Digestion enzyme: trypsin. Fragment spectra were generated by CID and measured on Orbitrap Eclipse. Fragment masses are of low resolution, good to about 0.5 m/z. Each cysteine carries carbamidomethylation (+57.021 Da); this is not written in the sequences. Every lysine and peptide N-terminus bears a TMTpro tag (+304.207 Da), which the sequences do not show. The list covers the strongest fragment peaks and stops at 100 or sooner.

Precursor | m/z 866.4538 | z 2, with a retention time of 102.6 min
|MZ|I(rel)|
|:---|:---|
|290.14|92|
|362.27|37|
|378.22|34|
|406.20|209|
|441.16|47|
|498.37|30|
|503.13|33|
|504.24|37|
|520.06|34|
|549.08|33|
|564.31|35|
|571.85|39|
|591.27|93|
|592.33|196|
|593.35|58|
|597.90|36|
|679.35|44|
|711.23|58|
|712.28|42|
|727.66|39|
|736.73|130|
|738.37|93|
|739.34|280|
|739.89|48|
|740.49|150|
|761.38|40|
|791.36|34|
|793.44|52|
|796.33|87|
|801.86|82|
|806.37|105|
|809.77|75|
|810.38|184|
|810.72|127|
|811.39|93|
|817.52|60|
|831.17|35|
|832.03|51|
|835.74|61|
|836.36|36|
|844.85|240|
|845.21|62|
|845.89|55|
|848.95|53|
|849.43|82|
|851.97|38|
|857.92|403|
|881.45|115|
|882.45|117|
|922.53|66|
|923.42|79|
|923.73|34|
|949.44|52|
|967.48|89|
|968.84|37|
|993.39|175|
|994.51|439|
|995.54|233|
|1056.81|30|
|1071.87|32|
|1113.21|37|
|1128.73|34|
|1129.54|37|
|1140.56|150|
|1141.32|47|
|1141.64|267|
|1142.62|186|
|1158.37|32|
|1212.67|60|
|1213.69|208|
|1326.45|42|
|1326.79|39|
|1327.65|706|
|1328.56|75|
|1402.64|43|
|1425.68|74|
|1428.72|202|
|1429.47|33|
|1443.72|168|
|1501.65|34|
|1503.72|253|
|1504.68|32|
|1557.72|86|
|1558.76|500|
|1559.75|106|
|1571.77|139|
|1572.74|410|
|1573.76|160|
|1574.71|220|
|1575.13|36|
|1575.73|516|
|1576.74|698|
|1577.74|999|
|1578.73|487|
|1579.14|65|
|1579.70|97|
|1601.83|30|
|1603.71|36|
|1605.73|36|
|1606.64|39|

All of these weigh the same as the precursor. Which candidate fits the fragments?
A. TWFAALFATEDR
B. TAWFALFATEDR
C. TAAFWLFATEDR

TWFAALFATEDR, choice A.

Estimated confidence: 99%
Fragment ions: 290.14: y2+ | 520.06: y4+ | 591.27: y5+ | 738.37: y6+ | 922.53: y8+ | 993.39: y9+ | 1140.56: y10+ | 406.20: b1+ | 592.33: b2+ | 739.34: b3+ | 810.38: b4+ | 881.45: b5+ | 994.51: b6+ | 1141.64: b7+ | 1212.67: b8+ | 1557.72: b11+ | 503.13: y4-NH3+ | 378.22: a1+ | 564.31: a2+ | 593.35: b2+ iso1 | 995.54: b6+ iso1 | 1142.62: b7+ iso1